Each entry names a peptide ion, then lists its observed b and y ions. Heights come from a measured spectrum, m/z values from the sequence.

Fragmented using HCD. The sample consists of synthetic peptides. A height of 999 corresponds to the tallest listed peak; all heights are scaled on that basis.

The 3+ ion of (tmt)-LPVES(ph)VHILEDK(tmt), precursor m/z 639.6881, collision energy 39
343.254	519	b1
376.276	809	y1
440.307	30	b2
491.303	340	y2
492.290	120	y6(2+)
536.276	60	b7(2+)
539.375	200	b3
620.345	519	y3
668.418	110	b4
733.429	999	y4
846.513	430	y5
983.572	50	y6

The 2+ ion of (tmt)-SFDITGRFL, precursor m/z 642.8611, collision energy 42
132.102	50	y1
279.170	190	y2
317.202	230	b1
411.229	40	y7(2+)
435.271	30	y3
464.271	110	b2
492.293	60	y4
503.780	150	b7(2+)
577.314	30	b8(2+)
579.298	999	b3
593.341	190	y5
692.382	230	b4
706.425	320	y6
793.429	90	b5
821.452	50	y7
850.451	60	b6
968.520	50	y8

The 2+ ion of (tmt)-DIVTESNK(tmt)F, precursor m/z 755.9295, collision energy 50
345.197	999	b1
458.281	230	b2
523.344	20	y2
557.350	80	b3
658.397	20	b4
724.419	10	y4
787.440	20	b5

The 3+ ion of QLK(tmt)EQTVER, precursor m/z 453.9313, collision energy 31
175.119	719	y1
242.150	80	b2
300.208	90	b3(2+)
304.162	310	y2
364.729	60	b4(2+)
403.230	340	y3
504.278	769	y4
559.822	999	y7(2+)
616.364	200	y8(2+)
632.336	350	y5
728.450	80	b4
761.379	260	y6

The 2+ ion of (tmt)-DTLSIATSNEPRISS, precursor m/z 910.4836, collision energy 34
345.197	400	b1
446.245	220	b2
559.329	999	b3
646.361	300	b4
688.362	30	y6
757.904	110	b12(2+)
759.445	190	b5
814.446	30	b13(2+)
830.482	180	b6
857.962	50	b14(2+)
889.437	60	y8
931.530	90	b7
990.485	80	y9
1018.562	30	b8
1061.522	160	y10
1132.605	50	b9
1174.606	70	y11
1261.647	300	b10
1374.722	50	y13
1475.770	120	y14

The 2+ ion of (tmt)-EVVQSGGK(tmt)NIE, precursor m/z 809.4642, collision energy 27
359.213	240	b1
458.281	280	b2
557.350	290	b3
622.374	180	b8(2+)
679.396	260	b9(2+)
685.408	220	b4
732.445	50	y4
735.938	999	b10(2+)
772.440	120	b5
789.467	60	y5
829.462	40	b6
846.488	200	y6
933.520	220	y7
1061.579	230	y8
1160.647	130	y9
1259.716	130	y10

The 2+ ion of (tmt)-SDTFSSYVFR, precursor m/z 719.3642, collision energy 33
175.119	999	y1
317.202	210	b1
322.187	120	y2
421.256	50	y3
432.229	799	b2
533.277	150	b3
584.319	30	y4
671.351	60	y5
680.345	110	b4
758.383	80	y6
767.377	90	b5
854.409	220	b6
905.452	60	y7
1006.499	310	y8
1017.473	240	b7
1116.541	190	b8
1121.526	70	y9
1263.609	70	b9

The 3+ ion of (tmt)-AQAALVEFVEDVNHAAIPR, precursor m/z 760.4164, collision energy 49
175.119	140	y1
272.172	200	y2
301.207	160	b1
332.698	10	y6(2+)
385.256	30	y3
429.266	380	b2
456.293	90	y4
500.303	629	b3
527.330	120	y5
571.340	999	b4
664.389	60	y6
684.424	669	b5
778.432	40	y7
783.493	170	b6
877.500	60	y8
912.535	150	b7
992.527	30	y9
1059.604	20	b8
1121.570	30	y10
1220.638	10	y11

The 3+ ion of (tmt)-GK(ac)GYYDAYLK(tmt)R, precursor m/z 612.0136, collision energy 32
175.119	100	y1
287.192	10	b1
404.766	20	y4(2+)
440.284	999	y5(2+)
457.297	30	b2
478.240	30	b6(2+)
497.798	10	y6(2+)
513.758	20	b7(2+)
514.319	50	b3
579.329	10	y7(2+)
645.461	10	y3
677.382	90	b4
689.372	40	y9(2+)
774.425	20	y10(2+)
830.461	100	b10(2+)
840.445	260	b5
879.561	20	y5
955.472	310	b6
1026.509	40	b7
1189.573	10	b8